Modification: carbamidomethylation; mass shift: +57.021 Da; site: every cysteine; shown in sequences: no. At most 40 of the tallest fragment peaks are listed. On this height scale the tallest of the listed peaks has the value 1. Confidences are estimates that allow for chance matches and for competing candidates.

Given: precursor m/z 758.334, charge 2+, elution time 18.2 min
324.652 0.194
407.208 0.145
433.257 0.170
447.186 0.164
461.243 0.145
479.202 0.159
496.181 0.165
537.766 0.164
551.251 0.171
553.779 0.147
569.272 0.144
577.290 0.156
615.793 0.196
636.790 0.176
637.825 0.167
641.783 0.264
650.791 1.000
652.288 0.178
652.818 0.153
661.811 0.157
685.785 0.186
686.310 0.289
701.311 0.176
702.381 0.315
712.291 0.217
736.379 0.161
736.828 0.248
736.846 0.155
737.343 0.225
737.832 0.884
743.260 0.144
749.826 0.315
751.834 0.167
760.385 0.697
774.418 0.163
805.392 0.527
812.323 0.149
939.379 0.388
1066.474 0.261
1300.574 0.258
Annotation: 577.290 -> y5, 805.392 -> y7, 1066.474 -> y9, 1300.574 -> y11, 650.791 -> y11++, 686.310 -> y12++, 551.251 -> b5, 939.379 -> b8, 641.783 -> y11-H2O++, 749.826 -> precursor-NH3++
Best match: [Carbamyl]-TAPHTCPMPTMTK
Estimated confidence: moderate, 80%

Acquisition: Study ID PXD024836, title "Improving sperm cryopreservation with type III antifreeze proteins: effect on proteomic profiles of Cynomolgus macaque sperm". Experimental condition: organism: Macaca fascicularis; material: sperm. The protease used was trypsin. Recorded on timsTOF Pro.